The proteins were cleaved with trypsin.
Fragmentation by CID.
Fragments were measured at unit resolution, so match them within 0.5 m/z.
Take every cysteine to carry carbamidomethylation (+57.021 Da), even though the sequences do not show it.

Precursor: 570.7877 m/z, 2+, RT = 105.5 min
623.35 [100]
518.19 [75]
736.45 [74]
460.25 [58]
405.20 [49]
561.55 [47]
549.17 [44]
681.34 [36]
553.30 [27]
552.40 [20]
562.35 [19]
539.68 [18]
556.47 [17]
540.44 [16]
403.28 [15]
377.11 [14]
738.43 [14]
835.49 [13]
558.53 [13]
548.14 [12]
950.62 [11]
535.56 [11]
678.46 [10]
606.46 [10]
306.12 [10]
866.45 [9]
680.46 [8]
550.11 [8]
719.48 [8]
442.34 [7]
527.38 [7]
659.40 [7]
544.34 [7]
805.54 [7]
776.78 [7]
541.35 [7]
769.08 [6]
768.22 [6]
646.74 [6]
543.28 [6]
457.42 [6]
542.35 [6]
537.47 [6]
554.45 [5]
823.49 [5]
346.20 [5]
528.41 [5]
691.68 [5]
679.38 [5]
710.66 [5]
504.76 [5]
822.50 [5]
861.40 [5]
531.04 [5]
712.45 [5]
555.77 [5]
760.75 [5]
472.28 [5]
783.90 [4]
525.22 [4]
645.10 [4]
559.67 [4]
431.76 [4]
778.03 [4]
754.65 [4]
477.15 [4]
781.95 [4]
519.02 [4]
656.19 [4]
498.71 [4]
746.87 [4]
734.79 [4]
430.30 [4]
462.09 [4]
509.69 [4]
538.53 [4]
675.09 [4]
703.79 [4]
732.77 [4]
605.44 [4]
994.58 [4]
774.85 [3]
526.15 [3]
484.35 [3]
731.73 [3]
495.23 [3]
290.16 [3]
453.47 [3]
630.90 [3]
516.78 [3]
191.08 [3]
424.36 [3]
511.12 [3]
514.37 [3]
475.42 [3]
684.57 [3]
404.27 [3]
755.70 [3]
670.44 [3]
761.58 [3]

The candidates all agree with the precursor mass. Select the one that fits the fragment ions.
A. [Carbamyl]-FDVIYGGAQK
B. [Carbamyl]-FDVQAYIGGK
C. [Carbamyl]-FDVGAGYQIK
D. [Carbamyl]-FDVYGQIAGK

Answer: A, [Carbamyl]-FDVIYGGAQK.

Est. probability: 90%
Assignments: 346.20 [y3]; 403.28 [y4]; 460.25 [y5]; 623.35 [y6]; 736.45 [y7]; 835.49 [y8]; 950.62 [y9]; 191.08 [b1]; 306.12 [b2]; 405.20 [b3]; 518.19 [b4]; 681.34 [b5]; 738.43 [b6]; 866.45 [b8]; 994.58 [b9]; 377.11 [a3]; 561.55 [parent-H2O²⁺]; 404.27 [y4+i]; 519.02 [b4+i]